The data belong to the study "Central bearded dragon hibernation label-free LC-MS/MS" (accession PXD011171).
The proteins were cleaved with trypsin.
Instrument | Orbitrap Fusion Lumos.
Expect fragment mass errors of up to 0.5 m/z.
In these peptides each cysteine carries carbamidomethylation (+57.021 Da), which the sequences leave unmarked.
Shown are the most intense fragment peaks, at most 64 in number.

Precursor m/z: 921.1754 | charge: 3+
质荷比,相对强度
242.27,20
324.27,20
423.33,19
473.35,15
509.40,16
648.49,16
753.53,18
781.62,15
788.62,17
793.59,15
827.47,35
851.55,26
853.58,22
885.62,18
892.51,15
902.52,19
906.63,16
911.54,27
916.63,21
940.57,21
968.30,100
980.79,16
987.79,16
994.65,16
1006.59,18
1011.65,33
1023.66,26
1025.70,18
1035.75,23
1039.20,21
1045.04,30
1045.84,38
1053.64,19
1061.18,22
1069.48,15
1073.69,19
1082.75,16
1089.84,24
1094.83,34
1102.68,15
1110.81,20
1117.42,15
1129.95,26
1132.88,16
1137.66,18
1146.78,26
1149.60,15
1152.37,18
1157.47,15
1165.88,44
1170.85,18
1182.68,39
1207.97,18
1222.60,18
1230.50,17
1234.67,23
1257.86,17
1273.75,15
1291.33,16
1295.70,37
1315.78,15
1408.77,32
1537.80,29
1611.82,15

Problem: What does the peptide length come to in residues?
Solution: Peptide length = 29 residues.

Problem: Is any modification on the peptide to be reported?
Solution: The answer is no.

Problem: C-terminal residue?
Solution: That is valine (V).

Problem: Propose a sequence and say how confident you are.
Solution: VSHVSTGGGASLELLEGKVLPGVAALSNV [secure]

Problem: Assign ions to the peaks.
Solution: 324.27 b_3; 423.33 b_4; 648.49 b_14^2+; 781.62 y_16-H2O^2+; 827.47 y_9; 902.52 b_19-H2O^2+ or y_18-H2O^2+; 911.54 b_19^2+ or y_18^2+; 940.57 y_10; 968.30 b_20^2+; 1045.04 b_22^2+; 1053.64 b_12; 1094.83 b_23^2+; 1165.88 b_25^2+; 1182.68 b_13; 1222.60 b_26^2+; 1295.70 b_14; 1408.77 b_15; 1537.80 b_16

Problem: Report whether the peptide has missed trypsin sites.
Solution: The enzyme failed to cut after K18, giving a count of 1.

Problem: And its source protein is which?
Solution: Phosphoglycerate kinase (PGK1, A0A6J0SUG5), residues 389 to 417.

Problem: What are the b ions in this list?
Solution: b3, b4, b12, b13, b14, b15, b16, b20, b22, b23, b25 and b26.

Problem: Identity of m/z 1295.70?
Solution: That peak, m/z 1295.70, is b_14: the first 14 residues (VSHVSTGGGASLEL), charge 1+.